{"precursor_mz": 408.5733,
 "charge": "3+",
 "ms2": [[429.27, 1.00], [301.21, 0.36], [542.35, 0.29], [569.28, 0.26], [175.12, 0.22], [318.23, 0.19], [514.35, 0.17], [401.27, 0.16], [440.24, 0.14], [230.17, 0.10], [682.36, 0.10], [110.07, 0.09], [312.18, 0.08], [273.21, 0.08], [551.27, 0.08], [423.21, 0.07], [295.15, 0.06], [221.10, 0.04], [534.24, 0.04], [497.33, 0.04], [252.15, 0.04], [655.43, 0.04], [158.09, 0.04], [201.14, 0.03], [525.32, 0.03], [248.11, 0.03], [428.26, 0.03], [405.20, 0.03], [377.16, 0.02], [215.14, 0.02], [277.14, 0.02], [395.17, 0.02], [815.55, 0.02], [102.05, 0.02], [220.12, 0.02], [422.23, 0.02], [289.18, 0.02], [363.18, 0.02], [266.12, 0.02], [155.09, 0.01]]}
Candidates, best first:
  (tmt)-AQLLEQHR: 99%
Elemental formula: C50[13C]4H91N16[15N]O15
Theoretical neutral mass: 1222.6985 Da
Error: -0.4 ppm
Share of listed intensity explained: 85%
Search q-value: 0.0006
Source protein: Multifunctional protein CAD (CAD, A0A8C0MFG4)
Protein positions: 847-854
Observed mass: 1222.698 Da
Specificity: one end was not made by the enzyme
Assigned peaks: imm. E = 102.05; imm. H = 110.07; y1-NH3 = 158.09; y1 = 175.12; whole tag = 230.17; QH internal = 266.12; a1 = 273.21; y2-NH3 = 295.15; b1 = 301.21; y2 = 312.18; EQH-H2O internal = 377.16; EQH internal = 395.17; a2 = 401.27; y3-H2O = 422.23; y3-NH3 = 423.21; b2 = 429.27; y3 = 440.24; a3 = 514.35; b3-NH3 = 525.32; b3 = 542.35; y4-H2O = 551.27; y4 = 569.28; b4 = 655.43; y5 = 682.36

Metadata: Sample origin: Canis lupus familiaris. Recorded for this sample: strain: MDCK-II. Protease: trypsin. The spectra were recorded on Orbitrap Fusion Lumos.